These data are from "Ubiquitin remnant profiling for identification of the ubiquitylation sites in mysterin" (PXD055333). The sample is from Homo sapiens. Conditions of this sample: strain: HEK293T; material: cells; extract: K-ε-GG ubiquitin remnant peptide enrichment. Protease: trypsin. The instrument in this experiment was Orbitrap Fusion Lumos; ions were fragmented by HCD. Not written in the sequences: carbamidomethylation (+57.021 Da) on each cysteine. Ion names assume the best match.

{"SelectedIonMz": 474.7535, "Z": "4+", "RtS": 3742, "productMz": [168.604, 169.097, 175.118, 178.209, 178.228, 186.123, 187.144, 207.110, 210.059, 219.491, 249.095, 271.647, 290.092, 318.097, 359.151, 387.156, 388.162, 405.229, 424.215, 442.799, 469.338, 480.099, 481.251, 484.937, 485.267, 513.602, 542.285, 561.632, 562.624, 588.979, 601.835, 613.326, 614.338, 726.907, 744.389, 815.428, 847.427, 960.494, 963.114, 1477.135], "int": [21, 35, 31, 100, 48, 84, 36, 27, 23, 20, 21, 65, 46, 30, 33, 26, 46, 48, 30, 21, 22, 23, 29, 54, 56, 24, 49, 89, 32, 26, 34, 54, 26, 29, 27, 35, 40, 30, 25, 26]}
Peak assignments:
- 175.12: y1 +R
- 405.23: y3 +VM
- 542.29: y4 +H
- 271.65: y4(2+)
- 613.33: y5 +A
- 847.43: y7 +SF
- 424.22: y7(2+)
- 960.49: y8 +L
- 601.84: y9(2+) +K(+114.04)
- 726.91: y11(2+) +HL
- 484.94: y11(3+)
- 561.63: y13(3+) +TE
- 186.12: a2
- 485.27: y11(3+) iso1
Candidate peptides:
- NVTEHLK(+114.04)LSFAHVMR (near certain, 99%)
Modifications: a diglycine remnant of ubiquitin on K7
Elemental formula: C83H134N26O23S
Bonds covered: 9 of 14
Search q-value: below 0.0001
Protein: Zinc finger MYM-type protein 4 (ZMYM4, Q5VZL5)
Residues: 1395-1409
Taxon: Homo sapiens
Precursor neutral mass: 1894.985 Da